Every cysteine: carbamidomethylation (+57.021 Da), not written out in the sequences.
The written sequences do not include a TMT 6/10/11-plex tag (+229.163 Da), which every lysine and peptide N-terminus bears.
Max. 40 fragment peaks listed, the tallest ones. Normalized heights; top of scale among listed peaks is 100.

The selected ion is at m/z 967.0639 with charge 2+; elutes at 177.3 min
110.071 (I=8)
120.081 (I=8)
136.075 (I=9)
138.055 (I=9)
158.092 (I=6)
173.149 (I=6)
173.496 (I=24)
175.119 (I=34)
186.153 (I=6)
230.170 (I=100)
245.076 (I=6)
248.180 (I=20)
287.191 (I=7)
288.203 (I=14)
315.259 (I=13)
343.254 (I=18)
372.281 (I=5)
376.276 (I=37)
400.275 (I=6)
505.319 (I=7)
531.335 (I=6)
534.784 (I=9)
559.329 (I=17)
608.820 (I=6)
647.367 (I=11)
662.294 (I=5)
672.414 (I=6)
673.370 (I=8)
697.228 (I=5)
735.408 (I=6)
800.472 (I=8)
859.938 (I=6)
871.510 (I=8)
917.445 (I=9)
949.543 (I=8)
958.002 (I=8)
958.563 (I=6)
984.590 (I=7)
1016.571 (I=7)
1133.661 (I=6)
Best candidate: LSEIQALTLTEEK
Confidence in the match: firm
Modified residues: only the fixed ones; Calculated monoisotopic mass: 1932.1185 Da; Precursor error: -2.7 ppm; Explained intensity: 51%; Bond coverage: 9 of 12; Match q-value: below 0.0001; Observed mass: 1932.113 Da; Stretches of unproven order: S2-E3, T8-L9, T10-E11
What each peak is:
110.071 (I=8) "none"
120.081 (I=8) "none"
136.075 (I=9) "none"
138.055 (I=9) "none"
158.092 (I=6) "none"
173.149 (I=6) "none"
173.496 (I=24) "none"
175.119 (I=34) "none"
186.153 (I=6) "none"
230.170 (I=100) "cleaved tag"
245.076 (I=6) "none"
248.180 (I=20) "none"
287.191 (I=7) "none"
288.203 (I=14) "none"
315.259 (I=13) "a1"
343.254 (I=18) "b1"
372.281 (I=5) "none"
376.276 (I=37) "y1"
400.275 (I=6) "none"
505.319 (I=7) "y2"
531.335 (I=6) "a3"
534.784 (I=9) "none"
559.329 (I=17) "b3"
608.820 (I=6) "none"
647.367 (I=11) "none"
662.294 (I=5) "none"
672.414 (I=6) "b4"
673.370 (I=8) "none"
697.228 (I=5) "none"
735.408 (I=6) "y4"
800.472 (I=8) "b5"
859.938 (I=6) "none"
871.510 (I=8) "b6"
917.445 (I=9) "none"
949.543 (I=8) "y6"
958.002 (I=8) "none"
958.563 (I=6) "precursor-NH3^2"
984.590 (I=7) "b7"
1016.571 (I=7) "none"
1133.661 (I=6) "y8"

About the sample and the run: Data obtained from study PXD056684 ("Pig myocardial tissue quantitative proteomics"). The material is from Sus scrofa domesticus. Sample conditions: strain: Large White; material: myocardial tissue. The proteins were cleaved with trypsin. The instrument in this experiment was Orbitrap Fusion; ions were fragmented by HCD.